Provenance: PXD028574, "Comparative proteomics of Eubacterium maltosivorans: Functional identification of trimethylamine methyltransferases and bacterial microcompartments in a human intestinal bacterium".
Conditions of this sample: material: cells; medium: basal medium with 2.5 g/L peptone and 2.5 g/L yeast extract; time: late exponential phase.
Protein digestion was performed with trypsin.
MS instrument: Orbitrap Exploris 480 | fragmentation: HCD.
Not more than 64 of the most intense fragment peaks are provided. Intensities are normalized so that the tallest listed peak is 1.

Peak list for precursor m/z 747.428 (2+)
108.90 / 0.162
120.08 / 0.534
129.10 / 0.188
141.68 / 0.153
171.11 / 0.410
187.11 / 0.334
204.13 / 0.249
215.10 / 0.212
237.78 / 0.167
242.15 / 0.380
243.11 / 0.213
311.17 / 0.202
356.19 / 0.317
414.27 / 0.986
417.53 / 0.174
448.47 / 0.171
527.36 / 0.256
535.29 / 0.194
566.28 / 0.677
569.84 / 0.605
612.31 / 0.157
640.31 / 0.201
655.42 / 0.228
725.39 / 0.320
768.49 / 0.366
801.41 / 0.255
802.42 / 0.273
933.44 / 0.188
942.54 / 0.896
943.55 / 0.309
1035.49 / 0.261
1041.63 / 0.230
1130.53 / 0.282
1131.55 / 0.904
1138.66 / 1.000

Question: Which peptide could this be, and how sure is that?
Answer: LGANPVC[Propionamide]IQLPIGK
Posterior probability: 90%

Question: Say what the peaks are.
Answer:
- 129.10: y(1)-H2O
- 171.11: b(2)
- 187.11: y(2)-NH3
- 204.13: y(2)
- 242.15: b(3)
- 243.11: internal-GAN
- 311.17: internal-NPV
- 356.19: b(4)
- 414.27: y(4)
- 527.36: y(5)
- 535.29: b(6)-NH3
- 569.84: y(10)^2
- 655.42: y(6)
- 768.49: y(7)
- 942.54: y(8)
- 1041.63: y(9)
- 1138.66: y(10)

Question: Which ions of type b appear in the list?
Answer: b2, b3 and b4.